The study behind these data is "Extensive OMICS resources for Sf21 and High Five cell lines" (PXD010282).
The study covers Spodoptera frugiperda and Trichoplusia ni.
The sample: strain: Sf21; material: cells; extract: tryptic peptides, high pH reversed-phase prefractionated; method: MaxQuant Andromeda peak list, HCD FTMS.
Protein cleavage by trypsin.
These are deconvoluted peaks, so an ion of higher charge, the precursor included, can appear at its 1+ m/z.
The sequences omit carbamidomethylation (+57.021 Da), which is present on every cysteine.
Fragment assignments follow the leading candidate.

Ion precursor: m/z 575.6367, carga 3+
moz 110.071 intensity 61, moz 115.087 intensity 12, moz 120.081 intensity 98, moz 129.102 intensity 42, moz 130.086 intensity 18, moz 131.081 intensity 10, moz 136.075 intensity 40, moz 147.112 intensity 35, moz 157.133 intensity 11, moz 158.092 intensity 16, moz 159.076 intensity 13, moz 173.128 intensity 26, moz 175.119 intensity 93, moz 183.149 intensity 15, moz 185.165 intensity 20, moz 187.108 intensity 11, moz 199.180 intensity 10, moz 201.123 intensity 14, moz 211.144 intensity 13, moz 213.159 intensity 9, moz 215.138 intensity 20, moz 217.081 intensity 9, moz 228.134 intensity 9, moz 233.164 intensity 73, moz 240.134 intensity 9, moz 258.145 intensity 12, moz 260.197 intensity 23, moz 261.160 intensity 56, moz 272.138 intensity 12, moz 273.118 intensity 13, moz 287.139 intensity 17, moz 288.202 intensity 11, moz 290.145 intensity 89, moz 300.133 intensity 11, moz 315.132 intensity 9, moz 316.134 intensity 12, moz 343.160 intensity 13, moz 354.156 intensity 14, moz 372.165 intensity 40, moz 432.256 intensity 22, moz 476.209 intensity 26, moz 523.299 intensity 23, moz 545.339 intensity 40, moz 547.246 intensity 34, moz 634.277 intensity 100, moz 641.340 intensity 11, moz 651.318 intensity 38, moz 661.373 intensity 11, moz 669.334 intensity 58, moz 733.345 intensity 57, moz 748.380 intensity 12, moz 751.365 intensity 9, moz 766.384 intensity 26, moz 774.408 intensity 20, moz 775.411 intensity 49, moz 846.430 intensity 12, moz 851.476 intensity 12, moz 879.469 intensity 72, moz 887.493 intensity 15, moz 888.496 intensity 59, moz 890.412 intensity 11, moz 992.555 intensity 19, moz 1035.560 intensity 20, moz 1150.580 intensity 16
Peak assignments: 110.071 is imm. H, 120.081 is imm. F, 131.081 is internal SA-CO, 158.092 is y1-NH3, 159.076 is internal SA, 173.128 is internal SL-CO, 175.119 is y1, 183.149 is internal LP-CO, 185.165 is internal IV-CO, 187.108 is internal VS, 201.123 is internal SL, 211.144 is internal LP, 213.159 is internal IV, 240.134 is internal VSA-H2O, 258.145 is internal VSA, 272.138 is y2-H2O, 273.118 is y2-NH3, 290.145 is y2, 354.156 is b3-H2O, 372.165 is b3, 476.209 is y4, 547.246 is y5, 634.277 is y6, 641.340 is a6, 651.318 is b6-H2O, 669.334 is b6, 733.345 is y7, 748.380 is b7-H2O, 766.384 is b7, 846.430 is y8, 851.476 is a8, 879.469 is b8, 992.555 is b9
Best candidate: SFHPSLPLIVSAADDR
ID confidence: high
Modified residues: none
Chemical formula: C77H121N21O24
Backbone bonds with an ion: 10 of 15
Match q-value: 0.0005
Measured neutral mass: 1723.888 Da
Residues the ladder does not order: S1-H3, P4-L6, A13-D14